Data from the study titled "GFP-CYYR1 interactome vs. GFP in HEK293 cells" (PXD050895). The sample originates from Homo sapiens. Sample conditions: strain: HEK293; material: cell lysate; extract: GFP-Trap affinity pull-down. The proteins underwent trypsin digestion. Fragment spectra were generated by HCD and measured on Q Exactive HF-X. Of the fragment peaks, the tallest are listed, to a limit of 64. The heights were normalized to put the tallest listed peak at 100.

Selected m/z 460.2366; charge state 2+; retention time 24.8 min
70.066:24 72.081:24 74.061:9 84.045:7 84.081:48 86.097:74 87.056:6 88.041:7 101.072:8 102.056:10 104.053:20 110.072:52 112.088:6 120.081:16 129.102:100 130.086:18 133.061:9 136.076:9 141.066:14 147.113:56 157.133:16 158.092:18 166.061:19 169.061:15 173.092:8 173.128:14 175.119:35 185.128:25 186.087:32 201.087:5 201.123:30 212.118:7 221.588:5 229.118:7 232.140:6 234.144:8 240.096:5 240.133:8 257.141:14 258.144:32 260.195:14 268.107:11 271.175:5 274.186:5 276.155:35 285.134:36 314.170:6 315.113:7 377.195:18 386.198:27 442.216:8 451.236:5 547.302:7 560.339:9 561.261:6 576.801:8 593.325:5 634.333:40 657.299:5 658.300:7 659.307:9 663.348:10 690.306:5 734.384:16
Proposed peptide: ANACNSVIK
Match confidence: 99%
Competing matches: nothing close
Modified residues: none | Formula: C37H66N12O13S | Calculated mass: 918.4593 Da | Error: -0.7 ppm | Protein: Sarcoplasmic/endoplasmic reticulum calcium ATPase 2 (ATP2A2, P16615) | Neutral mass: 918.459 Da
Assigned peaks:
72.081,imm. V
84.081,imm. K-NH3
86.097,imm. L/I
87.056,imm. N
129.102,y(1)-H2O+
130.086,y(1)-NH3+
147.113,y(1)+
158.092,a(2)+
169.061,b(2)-NH3+
186.087,b(2)+
240.096,b(3)-NH3+
260.195,y(2)+
451.236,precursor-H2O++
560.339,y(5)+
663.348,y(6)+
734.384,y(7)+